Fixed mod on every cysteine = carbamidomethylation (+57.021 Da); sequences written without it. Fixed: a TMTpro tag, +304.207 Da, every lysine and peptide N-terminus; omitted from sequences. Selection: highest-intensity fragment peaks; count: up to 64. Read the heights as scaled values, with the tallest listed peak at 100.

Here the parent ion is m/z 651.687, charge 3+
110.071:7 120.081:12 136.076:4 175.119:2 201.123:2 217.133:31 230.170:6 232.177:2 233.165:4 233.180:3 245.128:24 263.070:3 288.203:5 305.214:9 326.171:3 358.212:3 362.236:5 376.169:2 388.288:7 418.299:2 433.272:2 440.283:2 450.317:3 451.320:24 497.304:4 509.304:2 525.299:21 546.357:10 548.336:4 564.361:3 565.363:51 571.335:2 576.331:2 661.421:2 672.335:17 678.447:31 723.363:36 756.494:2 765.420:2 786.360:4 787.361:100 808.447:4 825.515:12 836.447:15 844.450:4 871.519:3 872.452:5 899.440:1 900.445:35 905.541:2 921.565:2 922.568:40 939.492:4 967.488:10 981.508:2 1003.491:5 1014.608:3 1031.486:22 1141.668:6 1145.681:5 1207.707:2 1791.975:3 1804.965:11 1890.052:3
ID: GYM(ox)DLMPFINK, probability 99%
Modified residues: oxidation on M3; Formula: C77[13C]14H143N15[15N]4O23S2; Monoisotopic mass: 1952.0397 Da; Explained intensity: 80%; Bonds covered: 10 of 10; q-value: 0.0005; Species: Rattus norvegicus; Measured neutral mass: 1952.039 Da; Residues whose order the peaks leave open: none
Peak labels:
imm F 120.081
imm Y 136.076
internal-PF-CO 217.133
internal-PF 245.128
internal-M(ox)D 263.070
intact tag 305.214
internal-PFI 358.212
b1 362.236
internal-MPF 376.169
y1 451.320
a2 497.304
b2 525.299
y2-NH3 548.336
y2 565.363
y3-NH3 661.421
b3 672.335
y3 678.447
b4-CH4SO 723.363
b4 787.361
y4 825.515
b5-CH4SO 836.447
a5 872.452
b5 900.445
y5-NH3 905.541
y5 922.568
b6-CH4SO 967.488
a6 1003.491
b6 1031.486

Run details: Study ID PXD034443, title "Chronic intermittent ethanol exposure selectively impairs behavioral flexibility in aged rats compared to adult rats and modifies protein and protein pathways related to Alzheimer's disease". The sample was sourced from Rattus norvegicus. Experimental condition: material: hippocampus; time: aged (70 weeks old at start); tmt mix: ethanol gavage and water gavage rats; fraction: 13. The enzyme used for digestion was trypsin. Mass spectrometer used: Q Exactive HF.